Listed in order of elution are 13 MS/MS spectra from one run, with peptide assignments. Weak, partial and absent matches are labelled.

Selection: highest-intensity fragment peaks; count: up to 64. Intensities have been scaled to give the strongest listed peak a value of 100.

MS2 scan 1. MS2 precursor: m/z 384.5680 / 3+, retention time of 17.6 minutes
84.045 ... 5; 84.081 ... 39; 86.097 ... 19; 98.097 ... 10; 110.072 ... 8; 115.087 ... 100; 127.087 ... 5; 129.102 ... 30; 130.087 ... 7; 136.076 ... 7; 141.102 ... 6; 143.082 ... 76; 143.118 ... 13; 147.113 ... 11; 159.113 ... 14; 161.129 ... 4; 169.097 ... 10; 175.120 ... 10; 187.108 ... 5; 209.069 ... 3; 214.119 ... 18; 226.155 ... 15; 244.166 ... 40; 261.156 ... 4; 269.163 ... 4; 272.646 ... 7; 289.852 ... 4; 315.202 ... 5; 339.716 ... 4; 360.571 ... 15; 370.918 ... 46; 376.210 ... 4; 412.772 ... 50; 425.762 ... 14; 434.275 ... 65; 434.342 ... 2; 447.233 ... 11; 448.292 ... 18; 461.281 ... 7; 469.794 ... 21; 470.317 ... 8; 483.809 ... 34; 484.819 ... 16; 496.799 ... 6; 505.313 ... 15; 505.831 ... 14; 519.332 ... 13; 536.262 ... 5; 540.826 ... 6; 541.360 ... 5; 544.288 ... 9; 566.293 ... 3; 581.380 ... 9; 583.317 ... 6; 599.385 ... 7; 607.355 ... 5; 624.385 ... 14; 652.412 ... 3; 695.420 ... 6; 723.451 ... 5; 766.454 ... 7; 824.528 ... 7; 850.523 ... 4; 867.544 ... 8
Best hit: AAAPAKK(cam)AAAPK
Conf.: 55%
Lower-ranked matches: AAAPAK(cam)KAAAPK (15%)
Fragment annotation for the first candidate: imm K-NH3 at 84.081, a2 at 115.087, y1-H2O at 129.102, y1-NH3 at 130.087, b2 at 143.082, y1 at 147.113, b3 at 214.119, y2-H2O at 226.155, y2 at 244.166, y3 at 315.202, y9-NH3²⁺ at 461.281, y9²⁺ at 469.794, y10-NH3²⁺ at 496.799, y10²⁺ at 505.313, y11²⁺ at 540.826, internal PAKK(cam)AA at 624.385, b7 at 695.420, b8 at 766.454

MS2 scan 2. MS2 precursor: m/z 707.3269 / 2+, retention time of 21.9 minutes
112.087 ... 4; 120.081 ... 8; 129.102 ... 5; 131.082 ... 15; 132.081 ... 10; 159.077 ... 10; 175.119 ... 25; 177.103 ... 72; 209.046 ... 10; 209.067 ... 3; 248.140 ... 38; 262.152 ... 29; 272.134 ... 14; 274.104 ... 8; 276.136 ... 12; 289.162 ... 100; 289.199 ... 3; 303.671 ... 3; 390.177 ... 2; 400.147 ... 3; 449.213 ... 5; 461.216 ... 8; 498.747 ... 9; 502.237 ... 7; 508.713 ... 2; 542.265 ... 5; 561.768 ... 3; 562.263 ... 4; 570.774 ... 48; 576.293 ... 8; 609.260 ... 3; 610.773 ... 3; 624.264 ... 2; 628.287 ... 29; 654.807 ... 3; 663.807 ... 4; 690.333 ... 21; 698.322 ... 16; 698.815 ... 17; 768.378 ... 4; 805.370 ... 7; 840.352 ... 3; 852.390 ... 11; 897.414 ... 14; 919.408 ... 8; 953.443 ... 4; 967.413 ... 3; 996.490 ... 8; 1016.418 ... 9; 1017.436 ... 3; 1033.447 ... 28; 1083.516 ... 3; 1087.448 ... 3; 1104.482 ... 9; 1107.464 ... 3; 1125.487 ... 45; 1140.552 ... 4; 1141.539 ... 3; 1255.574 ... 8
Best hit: SADGSVEH(cam)LGDNR
Conf.: 75%
Fragment annotation: imm R-NH3 at 112.087, a2 at 131.082, b2 at 159.077, y1 at 175.119, y2-NH3 at 272.134, b3 at 274.104, y2 at 289.162, b5-H2O at 400.147, y7²⁺ at 449.213, y4 at 461.216, y8²⁺ at 498.747, y9²⁺ at 542.265, y10-H2O²⁺ at 561.768, y10-NH3²⁺ at 562.263, y10²⁺ at 570.774, y11²⁺ at 628.287, y12-H2O²⁺ at 654.807, y12²⁺ at 663.807, precursor-H2O²⁺ at 698.322, precursor-NH3²⁺ at 698.815, y6 at 768.378, b8 at 840.352, y7 at 897.414, b9 at 953.443, y8 at 996.490, y9 at 1083.516, b11-H2O at 1107.464, b11 at 1125.487, y10 at 1140.552, y11 at 1255.574

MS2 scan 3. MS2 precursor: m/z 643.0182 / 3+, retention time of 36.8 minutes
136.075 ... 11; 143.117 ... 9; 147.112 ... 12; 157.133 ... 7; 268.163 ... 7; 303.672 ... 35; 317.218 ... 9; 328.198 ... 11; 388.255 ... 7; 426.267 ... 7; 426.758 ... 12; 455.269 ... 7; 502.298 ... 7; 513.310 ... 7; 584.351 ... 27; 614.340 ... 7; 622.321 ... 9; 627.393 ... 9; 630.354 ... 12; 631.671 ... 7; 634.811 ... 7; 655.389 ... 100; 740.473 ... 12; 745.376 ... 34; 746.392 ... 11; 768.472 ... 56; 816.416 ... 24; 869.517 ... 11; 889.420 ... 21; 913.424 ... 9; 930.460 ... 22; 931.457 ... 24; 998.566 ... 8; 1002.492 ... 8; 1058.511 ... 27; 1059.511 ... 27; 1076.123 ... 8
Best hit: unknown

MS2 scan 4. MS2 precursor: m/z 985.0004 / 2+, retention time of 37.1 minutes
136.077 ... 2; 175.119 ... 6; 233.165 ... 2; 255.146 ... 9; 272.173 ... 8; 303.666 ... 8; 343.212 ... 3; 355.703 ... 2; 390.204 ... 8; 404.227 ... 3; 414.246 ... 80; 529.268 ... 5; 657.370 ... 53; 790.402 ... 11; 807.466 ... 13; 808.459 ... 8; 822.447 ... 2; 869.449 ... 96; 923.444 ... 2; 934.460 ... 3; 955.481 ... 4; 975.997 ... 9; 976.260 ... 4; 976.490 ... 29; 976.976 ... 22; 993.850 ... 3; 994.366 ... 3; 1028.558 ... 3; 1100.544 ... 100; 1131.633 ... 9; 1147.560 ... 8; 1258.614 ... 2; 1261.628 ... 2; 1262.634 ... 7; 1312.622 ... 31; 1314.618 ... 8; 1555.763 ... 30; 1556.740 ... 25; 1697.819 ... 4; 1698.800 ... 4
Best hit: IFEVYR(me)YDPDKDAAPR
Conf.: 85%
Calculated mass: 1967.9741 Da
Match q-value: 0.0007
Fragment annotation: imm Y at 136.077, y1 at 175.119, a2 at 233.165, y2-NH3 at 255.146, y2 at 272.173, y3 at 343.212, b3 at 390.204, y4 at 414.246, y5 at 529.268, y6 at 657.370, y13²⁺ at 790.402, b6 at 822.447, y8 at 869.449, precursor-H2O²⁺ at 975.997, precursor-NH3²⁺ at 976.490, b8 at 1100.544, b10 at 1312.622, b12 at 1555.763, b14 at 1697.819

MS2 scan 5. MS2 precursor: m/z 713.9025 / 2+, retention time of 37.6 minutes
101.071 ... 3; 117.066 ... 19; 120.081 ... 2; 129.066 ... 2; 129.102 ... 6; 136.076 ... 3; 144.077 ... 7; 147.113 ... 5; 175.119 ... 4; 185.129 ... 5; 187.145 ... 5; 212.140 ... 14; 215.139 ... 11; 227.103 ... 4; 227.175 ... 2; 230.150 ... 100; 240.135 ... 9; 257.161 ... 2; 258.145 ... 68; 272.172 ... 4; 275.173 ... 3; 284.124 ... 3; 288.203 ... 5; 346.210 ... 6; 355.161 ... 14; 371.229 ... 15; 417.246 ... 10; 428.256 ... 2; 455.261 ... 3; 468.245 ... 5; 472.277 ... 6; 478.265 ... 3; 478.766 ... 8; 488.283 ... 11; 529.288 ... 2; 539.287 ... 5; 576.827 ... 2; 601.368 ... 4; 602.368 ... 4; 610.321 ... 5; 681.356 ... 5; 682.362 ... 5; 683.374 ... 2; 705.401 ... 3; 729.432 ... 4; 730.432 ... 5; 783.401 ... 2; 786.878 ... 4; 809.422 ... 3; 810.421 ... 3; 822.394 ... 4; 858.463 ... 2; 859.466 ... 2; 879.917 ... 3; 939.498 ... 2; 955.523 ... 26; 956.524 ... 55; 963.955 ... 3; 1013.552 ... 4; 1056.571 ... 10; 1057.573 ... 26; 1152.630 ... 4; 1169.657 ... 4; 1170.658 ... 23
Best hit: (cam)-SLLTPEQIAAAQK
Conf.: 70%
Fragment annotation: imm Q at 101.071, a1 at 117.066, y1-H2O at 129.102, y1 at 147.113, internal IA at 185.129, internal LT-CO at 187.145, internal LT at 215.139, internal PE at 227.103, internal LL at 227.175, a2 at 230.150, b2-H2O at 240.135, y2-H2O at 257.161, b2 at 258.145, y2 at 275.173, y3 at 346.210, internal PEQ at 355.161, b3 at 371.229, y4 at 417.246, internal PEQI at 468.245, b4 at 472.277, y9²⁺ at 478.265, y5 at 488.283, internal PEQIA at 539.287, y6 at 601.368, internal PEQIAA at 610.321, y7 at 729.432, y8 at 858.463, y8 M+1 at 859.466, y9 at 955.523, y10 at 1056.571, b11 at 1152.630, y11 at 1169.657

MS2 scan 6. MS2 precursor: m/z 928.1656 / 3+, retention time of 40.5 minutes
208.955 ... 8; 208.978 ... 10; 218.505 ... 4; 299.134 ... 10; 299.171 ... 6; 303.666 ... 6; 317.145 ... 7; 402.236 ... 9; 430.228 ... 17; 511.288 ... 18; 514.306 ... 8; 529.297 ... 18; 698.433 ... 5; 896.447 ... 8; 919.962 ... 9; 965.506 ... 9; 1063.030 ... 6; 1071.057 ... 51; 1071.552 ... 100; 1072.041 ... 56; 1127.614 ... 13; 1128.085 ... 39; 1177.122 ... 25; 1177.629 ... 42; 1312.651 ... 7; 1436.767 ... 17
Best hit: TASGIVIPDAAAEKPDQGEVLAIGPGKR with a sodium ion in place of a proton (+21.982 Da); the site is not settled
Conf.: 40%
Fragment annotation: b4-H2O at 299.134, b4 at 317.145, a5 at 402.236, b5 at 430.228, b6-H2O at 511.288, y5 at 514.306, b6 at 529.297, y7 at 698.433, y21²⁺ at 1071.057, b12-H2O at 1071.552, y22²⁺ at 1127.614, y23²⁺ at 1177.122, y23²⁺ M+1 at 1177.629, y14 at 1436.767

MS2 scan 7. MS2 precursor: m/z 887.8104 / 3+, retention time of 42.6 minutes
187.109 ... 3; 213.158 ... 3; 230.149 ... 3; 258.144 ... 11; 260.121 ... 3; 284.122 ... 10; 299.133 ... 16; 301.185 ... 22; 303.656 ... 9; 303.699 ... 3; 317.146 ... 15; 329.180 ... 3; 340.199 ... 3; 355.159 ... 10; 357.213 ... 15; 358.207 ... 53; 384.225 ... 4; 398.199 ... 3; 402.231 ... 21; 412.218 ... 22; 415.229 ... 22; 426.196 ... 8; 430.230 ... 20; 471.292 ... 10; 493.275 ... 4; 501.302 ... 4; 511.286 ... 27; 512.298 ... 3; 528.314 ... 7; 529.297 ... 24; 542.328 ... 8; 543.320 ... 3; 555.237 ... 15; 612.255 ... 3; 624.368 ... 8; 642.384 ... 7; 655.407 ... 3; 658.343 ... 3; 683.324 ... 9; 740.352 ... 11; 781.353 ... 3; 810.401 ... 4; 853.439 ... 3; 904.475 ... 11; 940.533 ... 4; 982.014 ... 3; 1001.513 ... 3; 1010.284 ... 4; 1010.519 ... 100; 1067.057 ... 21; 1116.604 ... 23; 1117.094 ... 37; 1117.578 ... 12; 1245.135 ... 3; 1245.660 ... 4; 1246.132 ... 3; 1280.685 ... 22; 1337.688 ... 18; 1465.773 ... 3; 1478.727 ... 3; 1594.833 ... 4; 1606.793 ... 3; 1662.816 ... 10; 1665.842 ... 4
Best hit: TASGIVIPDAAAEKPD(cam)QGEVLAIGPGK
Conf.: 25%
Lower-ranked matches: TASGIVIPDAAAEKPDQGE(cam)VLAIGPGK (20%); TASGIVIPDAAAE(cam)KPDQGEVLAIGPGK (15%); TASGIVIPDAAAEK(cam)PDQGEVLAIGPGK (10%)
Fragment annotation for the first candidate: y2-NH3 at 187.109, internal IV at 213.158, internal EK-CO at 230.149, internal EK at 258.144, b3 at 260.121, internal PDA at 284.122, b4-H2O at 299.133, y3 at 301.185, b4 at 317.146, internal AEK at 329.180, y4-H2O at 340.199, internal PDAA at 355.159, internal SGIV at 357.213, y4 at 358.207, internal KPD(cam) at 398.199, a5 at 402.231, b5-H2O at 412.218, internal PDAAA at 426.196, b5 at 430.230, y5 at 471.292, a6 at 501.302, b6-H2O at 511.286, b6 at 529.297, y6 at 542.328, internal PDAAAE at 555.237, b7-H2O at 624.368, b7 at 642.384, y7 at 655.407, y18²⁺ at 904.475, y10 at 940.533, y20-H2O²⁺ at 1001.513, y20²⁺ at 1010.519, y21²⁺ at 1067.057, y22²⁺ at 1116.604, y26²⁺ at 1280.685, y13 at 1337.688, y14 at 1465.773, y15 at 1594.833

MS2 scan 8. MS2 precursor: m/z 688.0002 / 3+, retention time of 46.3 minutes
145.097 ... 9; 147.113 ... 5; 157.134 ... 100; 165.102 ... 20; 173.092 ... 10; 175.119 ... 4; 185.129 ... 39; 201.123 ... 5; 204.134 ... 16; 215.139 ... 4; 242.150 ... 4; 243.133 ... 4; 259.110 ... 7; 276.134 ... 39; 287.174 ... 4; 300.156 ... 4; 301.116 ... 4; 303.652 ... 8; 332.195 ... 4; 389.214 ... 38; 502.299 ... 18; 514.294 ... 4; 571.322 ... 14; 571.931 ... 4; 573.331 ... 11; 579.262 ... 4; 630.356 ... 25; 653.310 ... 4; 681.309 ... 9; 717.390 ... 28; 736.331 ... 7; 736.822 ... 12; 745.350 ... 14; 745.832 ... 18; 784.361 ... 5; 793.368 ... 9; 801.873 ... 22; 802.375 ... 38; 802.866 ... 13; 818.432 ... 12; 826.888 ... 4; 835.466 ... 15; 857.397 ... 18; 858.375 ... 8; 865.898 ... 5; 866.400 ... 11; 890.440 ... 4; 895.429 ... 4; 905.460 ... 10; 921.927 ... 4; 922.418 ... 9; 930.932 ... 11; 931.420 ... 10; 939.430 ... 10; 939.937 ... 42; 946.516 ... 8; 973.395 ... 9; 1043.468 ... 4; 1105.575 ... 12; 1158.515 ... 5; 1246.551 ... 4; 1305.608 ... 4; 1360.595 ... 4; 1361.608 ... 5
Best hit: AIFQLENGFDSTSGALGQGK + a sodium ion in place of a proton (+21.982 Da) (site open)
Conf.: 90%
From protein: Porin (JAO13_04185, A0A8I1AM16)
Residues: 76-95
Fragment annotation: y1 at 147.113, a2 at 157.134, b2 at 185.129, y2 at 204.134, internal LE-CO at 215.139, internal QL at 242.150, internal LE at 243.133, internal FQ at 276.134, y6²⁺ at 287.174, internal ENG at 301.116, b3 at 332.195, y4 at 389.214, y5 at 502.299, b5 at 573.331, y7 at 630.356, y8 at 717.390, y15-H2O²⁺ at 736.331, y15-NH3²⁺ at 736.822, y16-NH3²⁺ at 793.368, y16²⁺ at 801.873, y16²⁺ M+1 at 802.375, y9 at 818.432, y17-NH3²⁺ at 857.397, y17²⁺ at 865.898, y10 at 905.460, y18-NH3²⁺ at 930.932, y18²⁺ at 939.430, y13 at 1246.551, y14 at 1360.595, y14 M+1 at 1361.608

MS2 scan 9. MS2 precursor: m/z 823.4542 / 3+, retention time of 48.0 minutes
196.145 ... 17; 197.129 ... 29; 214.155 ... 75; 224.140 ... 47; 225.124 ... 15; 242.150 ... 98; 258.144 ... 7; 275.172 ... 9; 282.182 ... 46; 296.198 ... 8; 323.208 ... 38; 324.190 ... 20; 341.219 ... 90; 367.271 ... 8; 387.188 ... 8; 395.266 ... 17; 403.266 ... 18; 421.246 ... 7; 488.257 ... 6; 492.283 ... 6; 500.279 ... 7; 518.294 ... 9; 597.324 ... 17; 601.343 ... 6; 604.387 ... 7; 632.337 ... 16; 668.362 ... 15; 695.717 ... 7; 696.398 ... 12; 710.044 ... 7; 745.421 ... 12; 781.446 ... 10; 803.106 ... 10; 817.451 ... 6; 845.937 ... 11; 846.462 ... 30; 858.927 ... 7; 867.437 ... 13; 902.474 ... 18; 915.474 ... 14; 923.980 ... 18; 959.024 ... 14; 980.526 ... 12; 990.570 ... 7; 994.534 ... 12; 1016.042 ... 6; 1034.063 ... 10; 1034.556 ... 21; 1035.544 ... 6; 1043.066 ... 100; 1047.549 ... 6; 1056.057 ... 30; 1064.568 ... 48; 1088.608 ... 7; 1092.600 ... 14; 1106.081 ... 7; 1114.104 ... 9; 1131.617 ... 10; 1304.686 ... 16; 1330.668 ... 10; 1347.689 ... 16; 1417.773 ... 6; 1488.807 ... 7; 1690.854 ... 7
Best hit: no confident match

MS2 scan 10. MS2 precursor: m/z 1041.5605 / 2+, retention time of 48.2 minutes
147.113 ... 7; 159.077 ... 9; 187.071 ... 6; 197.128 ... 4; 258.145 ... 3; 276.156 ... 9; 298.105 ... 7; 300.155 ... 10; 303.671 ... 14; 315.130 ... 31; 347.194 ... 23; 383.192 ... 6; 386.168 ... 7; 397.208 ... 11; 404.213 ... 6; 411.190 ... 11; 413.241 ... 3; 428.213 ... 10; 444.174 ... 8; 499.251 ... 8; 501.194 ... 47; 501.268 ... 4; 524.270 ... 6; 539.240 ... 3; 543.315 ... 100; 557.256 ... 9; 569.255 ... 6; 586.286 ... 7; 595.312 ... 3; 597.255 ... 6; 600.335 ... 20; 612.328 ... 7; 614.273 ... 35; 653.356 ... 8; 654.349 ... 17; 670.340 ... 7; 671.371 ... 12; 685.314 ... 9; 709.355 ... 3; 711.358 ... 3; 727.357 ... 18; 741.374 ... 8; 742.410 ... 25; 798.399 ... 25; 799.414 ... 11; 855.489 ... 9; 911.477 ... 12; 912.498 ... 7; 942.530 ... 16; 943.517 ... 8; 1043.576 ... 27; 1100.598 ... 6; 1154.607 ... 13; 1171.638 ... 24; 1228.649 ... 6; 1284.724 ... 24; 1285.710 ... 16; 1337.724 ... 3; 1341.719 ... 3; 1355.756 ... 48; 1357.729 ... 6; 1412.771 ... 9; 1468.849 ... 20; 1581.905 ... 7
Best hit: DAQE(cam)LIALQASLTQPVAEK
Conf.: 90%
Calculated mass: 2081.1004 Da
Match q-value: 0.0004
Fragment annotation: y1 at 147.113, a2 at 159.077, b2 at 187.071, internal PV at 197.128, y2-H2O at 258.145, y2 at 276.156, b3-NH3 at 298.105, internal E(cam)L at 300.155, b3 at 315.130, y3 at 347.194, internal AQE(cam) at 386.168, internal PVAE at 397.208, internal E(cam)LI at 413.241, internal QE(cam)L at 428.213, internal AQE(cam)L at 499.251, b4 at 501.194, y5 at 543.315, a5 at 586.286, b5-NH3 at 597.255, b5 at 614.273, y6-H2O at 653.356, y6-NH3 at 654.349, y6 at 671.371, b6-H2O at 709.355, b6 at 727.357, b7 at 798.399, b8 at 911.477, y10 at 1043.576, y11-NH3 at 1154.607, y11 at 1171.638, y12 at 1284.724, y13-H2O at 1337.724, y13 at 1355.756, y14 at 1468.849, y15 at 1581.905

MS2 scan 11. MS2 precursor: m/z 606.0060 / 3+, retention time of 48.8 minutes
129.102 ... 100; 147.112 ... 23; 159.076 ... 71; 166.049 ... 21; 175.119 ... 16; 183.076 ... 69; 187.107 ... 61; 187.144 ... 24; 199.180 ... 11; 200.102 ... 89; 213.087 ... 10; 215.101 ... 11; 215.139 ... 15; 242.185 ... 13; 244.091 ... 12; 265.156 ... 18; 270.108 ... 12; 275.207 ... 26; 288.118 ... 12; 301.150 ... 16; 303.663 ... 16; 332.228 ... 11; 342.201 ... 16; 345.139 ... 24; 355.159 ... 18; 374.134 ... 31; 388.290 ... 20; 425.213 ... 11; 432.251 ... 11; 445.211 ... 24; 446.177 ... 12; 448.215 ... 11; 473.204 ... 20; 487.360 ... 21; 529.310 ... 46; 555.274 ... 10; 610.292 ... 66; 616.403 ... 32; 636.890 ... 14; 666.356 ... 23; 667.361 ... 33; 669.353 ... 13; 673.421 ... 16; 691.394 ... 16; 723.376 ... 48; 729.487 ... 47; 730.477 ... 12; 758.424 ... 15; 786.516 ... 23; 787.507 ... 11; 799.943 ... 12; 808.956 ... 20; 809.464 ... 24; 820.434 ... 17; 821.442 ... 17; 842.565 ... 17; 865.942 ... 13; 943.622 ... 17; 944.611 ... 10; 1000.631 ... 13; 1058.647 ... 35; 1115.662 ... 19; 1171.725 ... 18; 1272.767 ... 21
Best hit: AQTGE(cam)TLDTLLEVIKK
Conf.: 75%
Fragment annotation: y1-H2O at 129.102, y1 at 147.112, b2-NH3 at 183.076, b2 at 200.102, y2 at 275.207, b3 at 301.150, internal LEV at 342.201, internal TGE(cam) at 345.139, y3 at 388.290, y4 at 487.360, y5 at 616.403, y11²⁺ at 636.890, y6 at 729.487, y13²⁺ at 758.424, y14-H2O²⁺ at 799.943, y14²⁺ at 808.956, y14²⁺ M+1 at 809.464, y7 at 842.565, y8 at 943.622, y9 at 1058.647, y10 at 1171.725, y11 at 1272.767

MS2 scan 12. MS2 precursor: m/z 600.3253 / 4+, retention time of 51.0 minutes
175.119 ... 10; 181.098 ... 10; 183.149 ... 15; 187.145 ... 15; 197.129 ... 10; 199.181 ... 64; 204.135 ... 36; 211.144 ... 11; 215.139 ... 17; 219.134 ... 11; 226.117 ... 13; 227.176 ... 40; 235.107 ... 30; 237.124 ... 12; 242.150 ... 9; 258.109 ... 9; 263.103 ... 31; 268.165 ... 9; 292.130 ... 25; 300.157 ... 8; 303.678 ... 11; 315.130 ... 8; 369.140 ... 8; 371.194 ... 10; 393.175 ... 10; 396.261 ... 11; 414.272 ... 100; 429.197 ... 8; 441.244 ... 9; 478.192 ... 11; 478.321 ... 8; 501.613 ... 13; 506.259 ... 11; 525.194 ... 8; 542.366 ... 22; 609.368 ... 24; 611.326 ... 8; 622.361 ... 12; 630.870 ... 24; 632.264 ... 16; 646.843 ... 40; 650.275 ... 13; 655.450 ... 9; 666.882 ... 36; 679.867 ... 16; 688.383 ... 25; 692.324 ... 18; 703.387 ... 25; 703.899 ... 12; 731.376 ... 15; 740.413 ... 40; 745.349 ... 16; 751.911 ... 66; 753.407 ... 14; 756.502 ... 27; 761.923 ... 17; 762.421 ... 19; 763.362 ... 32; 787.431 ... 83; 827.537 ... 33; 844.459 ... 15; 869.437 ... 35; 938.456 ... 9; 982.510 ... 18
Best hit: ITYQADALFDFDK(carb)ATLKPLGK
Conf.: 30%
Fragment annotation: a2 at 187.145, b2-H2O at 197.129, y2 at 204.135, b2 at 215.139, internal ADA at 258.109, internal PLG at 268.165, internal DAL at 300.157, internal QAD at 315.130, internal ADAL at 371.194, internal TYQ at 393.175, y4-H2O at 396.261, y4 at 414.272, internal YQAD at 478.192, b4 at 506.259, y5 at 542.366, y11-NH3²⁺ at 622.361, y11²⁺ at 630.870, y6 at 655.450, y12-NH3²⁺ at 679.867, y12²⁺ at 688.383, b6 at 692.324, b7-H2O at 745.349, y13-NH3²⁺ at 753.407, y7 at 756.502, y13²⁺ at 761.923, y13²⁺ M+1 at 762.421, b7 at 763.362, y8 at 827.537

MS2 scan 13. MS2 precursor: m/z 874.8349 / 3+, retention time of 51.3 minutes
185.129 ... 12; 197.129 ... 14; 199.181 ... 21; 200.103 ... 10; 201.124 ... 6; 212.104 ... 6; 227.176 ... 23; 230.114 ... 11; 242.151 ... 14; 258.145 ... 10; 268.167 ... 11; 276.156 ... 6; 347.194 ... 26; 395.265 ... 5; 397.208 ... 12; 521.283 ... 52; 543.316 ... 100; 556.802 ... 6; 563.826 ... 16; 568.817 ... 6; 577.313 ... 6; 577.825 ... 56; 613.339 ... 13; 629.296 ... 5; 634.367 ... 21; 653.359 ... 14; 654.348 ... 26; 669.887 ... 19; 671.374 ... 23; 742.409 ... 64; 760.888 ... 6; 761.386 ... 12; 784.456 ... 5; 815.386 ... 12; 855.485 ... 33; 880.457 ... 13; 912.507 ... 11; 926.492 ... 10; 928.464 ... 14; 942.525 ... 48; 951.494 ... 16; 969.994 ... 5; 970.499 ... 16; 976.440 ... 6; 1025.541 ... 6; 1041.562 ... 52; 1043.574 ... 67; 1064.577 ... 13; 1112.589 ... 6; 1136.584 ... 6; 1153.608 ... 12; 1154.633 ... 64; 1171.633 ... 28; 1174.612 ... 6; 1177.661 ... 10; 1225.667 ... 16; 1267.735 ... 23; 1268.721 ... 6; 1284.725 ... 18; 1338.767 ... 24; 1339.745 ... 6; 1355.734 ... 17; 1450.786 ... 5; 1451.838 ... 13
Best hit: LLSVKD(cam)AQELIALQASLTQPVAEK
Conf.: 50%
Lower-ranked matches: LLSVK(cam)DAQELIALQASLTQPVAEK (15%); LLSVKDAQE(cam)LIALQASLTQPVAEK (5%)
Fragment annotation for the first candidate: internal IA at 185.129, internal PV at 197.129, a2 at 199.181, internal AQ at 200.103, internal LS at 201.124, internal TQ-H2O at 212.104, b2 at 227.176, internal TQ at 230.114, internal LQ at 242.151, y2-H2O at 258.145, internal PVA at 268.167, y2 at 276.156, y3 at 347.194, b4-H2O at 395.265, internal PVAE at 397.208, b9²⁺ at 521.283, y5 at 543.316, b10-H2O²⁺ at 568.817, y11-H2O²⁺ at 577.313, b10²⁺ at 577.825, b11²⁺ at 634.367, y6-H2O at 653.359, y6-NH3 at 654.348, b12²⁺ at 669.887, y6 at 671.374, b7 at 784.456, b8 at 912.507, b9 at 1041.562, y10 at 1043.574, b10 at 1154.633, y11 at 1171.633, b11 at 1267.735, y12 at 1284.725, b12 at 1338.767, b13 at 1451.838

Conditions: Origin (species): Burkholderia sp. H5.7(2011). Experimental condition: strain: SRS-46; genome: SAMN08567954; material: cells; treatment: uranyl nitrate; dose: 1000 µM uranium; time: 1 day; medium: 4 M medium with 0.04% yeast extract. For digestion, trypsin was used. The instrument used was Q Exactive.